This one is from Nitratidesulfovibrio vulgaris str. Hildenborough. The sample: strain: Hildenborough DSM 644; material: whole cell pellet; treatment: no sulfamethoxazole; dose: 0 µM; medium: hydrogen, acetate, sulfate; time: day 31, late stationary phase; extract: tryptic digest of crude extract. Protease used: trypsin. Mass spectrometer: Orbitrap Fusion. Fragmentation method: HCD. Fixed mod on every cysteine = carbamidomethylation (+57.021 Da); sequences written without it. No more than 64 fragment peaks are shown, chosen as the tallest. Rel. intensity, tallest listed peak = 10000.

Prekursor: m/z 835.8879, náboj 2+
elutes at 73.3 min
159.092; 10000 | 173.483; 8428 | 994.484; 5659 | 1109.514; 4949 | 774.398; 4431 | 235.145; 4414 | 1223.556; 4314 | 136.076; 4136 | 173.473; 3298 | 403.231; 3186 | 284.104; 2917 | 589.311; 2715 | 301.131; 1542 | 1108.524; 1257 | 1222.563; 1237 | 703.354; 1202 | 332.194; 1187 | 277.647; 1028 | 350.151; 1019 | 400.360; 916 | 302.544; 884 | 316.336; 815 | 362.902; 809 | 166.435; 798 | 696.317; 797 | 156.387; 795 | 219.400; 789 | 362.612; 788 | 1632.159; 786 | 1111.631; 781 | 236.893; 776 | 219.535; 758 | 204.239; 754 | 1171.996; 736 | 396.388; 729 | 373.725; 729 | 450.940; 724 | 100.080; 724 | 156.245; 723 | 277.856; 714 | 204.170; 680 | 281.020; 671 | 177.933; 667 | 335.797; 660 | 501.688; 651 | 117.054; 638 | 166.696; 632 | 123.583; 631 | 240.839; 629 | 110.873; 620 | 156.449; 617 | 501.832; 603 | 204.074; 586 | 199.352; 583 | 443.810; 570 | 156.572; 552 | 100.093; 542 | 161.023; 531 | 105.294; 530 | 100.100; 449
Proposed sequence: VYWNNGYANWAGQK
Certainty: 0.99
Modifications: none | Formula: C78H103N21O21 | Theoretical neutral mass: 1669.7637 Da | Mass error: -1.5 ppm | Explained intensity: 45% | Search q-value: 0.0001 | From protein: TonB-dependent receptor (DVU_0100, Q72FW3) | Location: 293-306 | Species: Nitratidesulfovibrio vulgaris | Neutral mass: 1669.761 Da
Peak identities: immonium Y (136.08); immonium W (159.09); a2 (235.15); internal-WN (301.13); y3 (332.19); internal-YW (350.15); y4 (403.23); y5 (589.31); y12-NH3++ (696.32); y6 (703.35); y7 (774.40); y9 (994.48); y10 (1108.52); y11 (1222.56)